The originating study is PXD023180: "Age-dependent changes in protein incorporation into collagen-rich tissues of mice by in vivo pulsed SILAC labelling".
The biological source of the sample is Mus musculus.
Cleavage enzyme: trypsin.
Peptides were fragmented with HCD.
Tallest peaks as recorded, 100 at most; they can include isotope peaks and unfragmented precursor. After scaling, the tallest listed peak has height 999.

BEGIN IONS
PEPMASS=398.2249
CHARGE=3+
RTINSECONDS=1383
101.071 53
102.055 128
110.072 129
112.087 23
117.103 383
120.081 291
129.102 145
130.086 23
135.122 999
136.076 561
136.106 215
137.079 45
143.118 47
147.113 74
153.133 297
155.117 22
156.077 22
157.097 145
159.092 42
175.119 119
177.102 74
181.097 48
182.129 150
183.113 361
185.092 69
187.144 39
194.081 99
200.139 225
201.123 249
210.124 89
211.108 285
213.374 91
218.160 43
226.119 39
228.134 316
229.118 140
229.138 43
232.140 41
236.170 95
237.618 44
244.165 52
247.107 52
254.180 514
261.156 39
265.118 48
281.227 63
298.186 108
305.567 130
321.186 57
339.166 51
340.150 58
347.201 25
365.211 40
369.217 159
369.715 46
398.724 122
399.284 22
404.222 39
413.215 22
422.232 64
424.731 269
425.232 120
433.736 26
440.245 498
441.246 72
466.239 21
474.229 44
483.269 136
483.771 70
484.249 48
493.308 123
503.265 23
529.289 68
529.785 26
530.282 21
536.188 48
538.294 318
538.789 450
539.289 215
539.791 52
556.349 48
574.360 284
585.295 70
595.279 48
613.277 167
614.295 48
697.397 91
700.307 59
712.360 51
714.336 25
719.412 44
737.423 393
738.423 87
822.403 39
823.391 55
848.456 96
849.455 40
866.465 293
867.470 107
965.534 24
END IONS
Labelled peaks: y1 (153.133); y2 (254.180); y4 (440.245); y5 (574.360); y6 (737.423); y6++ (369.217); y7 (866.465); y7++ (433.736); y8 (965.534); y8++ (483.269); b2 (228.134); y1-H2O (135.122); y1-NH3 (136.106); y2-H2O (236.170); y3-H2O (365.211); y3-H2O++ (183.113); y4-H2O (422.232); y5-H2O (556.349); y6-H2O (719.412); y7-H2O (848.456); y7-H2O++ (424.731); y9-H2O++ (538.294); y9-NH3++ (538.789); b2-H2O (210.124); b2-NH3 (211.108); a2 (200.139); int(VE-CO) (201.123); int(VE) (229.118); int(YK[Label:13C(6)]) (298.186); int(K[Label:13C(6)]GE) (321.186); int(EYK[Label:13C(6)]G) (484.249); Q immonium (101.071); E immonium (102.055); Y immonium (136.076); Y immonium isotope (137.079); b2 isotope (229.138); y6++ isotope (369.715); y7-H2O++ isotope (425.232); y4 isotope (441.246); y8++ isotope (483.771); y9-NH3++ isotope (539.289); y9-NH3++ 2nd isotope (539.791); y6 isotope (738.423); y7-H2O isotope (849.455); y7 isotope (867.470)
Candidate: VQVEYK[Label:13C(6)]GETK[Label:13C(6)] (99%)
Chemical formula: C40[13C]12H85N13O18; Theoretical neutral mass: 1191.6538 Da; Precursor mass error: -0.8 ppm; Explained intensity: 69%; Backbone bonds with an ion: 7 of 9; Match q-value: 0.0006; Protein's organism: Mus musculus; Observed mass: 1191.653 Da